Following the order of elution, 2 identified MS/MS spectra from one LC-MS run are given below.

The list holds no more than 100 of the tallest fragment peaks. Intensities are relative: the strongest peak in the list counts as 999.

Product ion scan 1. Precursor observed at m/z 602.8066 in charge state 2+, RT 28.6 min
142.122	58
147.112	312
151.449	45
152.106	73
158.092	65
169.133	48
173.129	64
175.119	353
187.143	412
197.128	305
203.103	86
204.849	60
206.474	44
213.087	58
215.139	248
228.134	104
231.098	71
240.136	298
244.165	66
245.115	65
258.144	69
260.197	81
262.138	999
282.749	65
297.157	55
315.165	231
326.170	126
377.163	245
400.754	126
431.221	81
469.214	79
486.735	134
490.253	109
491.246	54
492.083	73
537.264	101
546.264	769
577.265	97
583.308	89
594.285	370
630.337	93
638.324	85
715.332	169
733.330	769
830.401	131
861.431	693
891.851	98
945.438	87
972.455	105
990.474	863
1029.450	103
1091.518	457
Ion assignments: 147.112 -> y1; 262.138 -> y2; 377.163 -> y3; 490.253 -> y4; 733.330 -> y6; 861.431 -> y7; 431.221 -> y7++; 990.474 -> y8; 1091.518 -> y9; 546.264 -> y9++; 215.139 -> b2; 245.115 -> y2-NH3; 715.332 -> y6-H2O; 972.455 -> y8-H2O; 486.735 -> y8-H2O++; 537.264 -> y9-H2O++; 197.128 -> b2-H2O; 326.170 -> b3-H2O; 583.308 -> b5-H2O; 187.143 -> a2; 594.285 -> precursor-NH3++; 203.103 -> int(TE-CO); 213.087 -> int(TE-H2O); 228.134 -> int(NL); 231.098 -> int(TE); 240.136 -> int(EK-H2O); 258.144 -> int(EK)
Interpretation: LTEKENLDDK [very strong]
Calculated mass: 1203.5983 Da
Share of listed intensity explained: 78%
Neutral mass: 1203.599 Da

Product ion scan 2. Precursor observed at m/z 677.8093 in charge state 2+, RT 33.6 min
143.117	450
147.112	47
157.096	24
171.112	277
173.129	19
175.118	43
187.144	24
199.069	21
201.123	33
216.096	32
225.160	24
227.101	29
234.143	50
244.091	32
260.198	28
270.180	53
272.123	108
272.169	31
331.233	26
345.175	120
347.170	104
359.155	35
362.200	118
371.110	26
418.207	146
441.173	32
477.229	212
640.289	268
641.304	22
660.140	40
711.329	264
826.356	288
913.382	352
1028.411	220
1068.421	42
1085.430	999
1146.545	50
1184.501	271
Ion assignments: 147.112 -> y1; 234.143 -> y2; 362.200 -> y3; 477.229 -> y4; 640.289 -> y5; 711.329 -> y6; 826.356 -> y7; 913.382 -> y8; 1028.411 -> y9; 1085.430 -> y10; 1184.501 -> y11; 171.112 -> b2; 270.180 -> b3; 345.175 -> y3-NH3; 143.117 -> a2; 157.096 -> int(VG); 216.096 -> int(QS); 244.091 -> int(DQ); 272.123 -> int(VGD); 359.155 -> int(VGDS)
Interpretation: GIVGDSN(deam)AYDQSK [very strong]
Calculated mass: 1353.6048 Da
Share of listed intensity explained: 85%
Neutral mass: 1353.604 Da

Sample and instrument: Origin (species): Arabidopsis thaliana. The study maps the protein interaction landscape of the plant SnRK1 kinase complex in Arabidopsis. This part holds affinity purification–mass spectrometry runs of GSrhino-tagged SnRK1 subunits and interactors, expressed in cell cultures or seedlings, with some experiments using DSP cross-linking or digitonin. Protease for the digest: trypsin.